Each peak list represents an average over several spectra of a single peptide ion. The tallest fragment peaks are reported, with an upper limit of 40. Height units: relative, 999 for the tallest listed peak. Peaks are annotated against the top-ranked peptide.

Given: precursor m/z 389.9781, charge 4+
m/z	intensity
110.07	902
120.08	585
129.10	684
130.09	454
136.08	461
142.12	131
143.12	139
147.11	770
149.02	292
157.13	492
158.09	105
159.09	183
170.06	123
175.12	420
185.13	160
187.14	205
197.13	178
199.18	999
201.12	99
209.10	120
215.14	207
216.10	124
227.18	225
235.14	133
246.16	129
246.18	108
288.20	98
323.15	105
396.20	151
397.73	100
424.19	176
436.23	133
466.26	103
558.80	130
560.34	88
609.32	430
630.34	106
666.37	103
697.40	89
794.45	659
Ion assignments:
- 147.11: y1
- 246.18: y2
- 560.34: y5
- 697.40: y6
- 794.45: y7
- 397.73: y7++
- 466.26: y8++
- 558.80: y10++
- 609.32: y11++
- 227.18: b2
- 129.10: y1-H2O
- 130.09: y1-NH3
- 215.14: y4-NH3++
- 199.18: a2
- 201.12: internal LS
- 209.10: internal AH
- 216.10: internal TN
- 323.15: internal NAH
- 424.19: internal TNAH
- 110.07: H immonium
Putative peptide: ILLTNAHPHNLSVK
Reliability: firm, 99%
Formula: C70H117N21O19; Monoisotopic mass: 1555.8835 Da; Explained intensity: 60%; Bonds covered: 9 of 13; Stretches of unproven order: N5-A6, N10-S12

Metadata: Species of origin: Escherichia coli. Note that fragmentation was by HCD.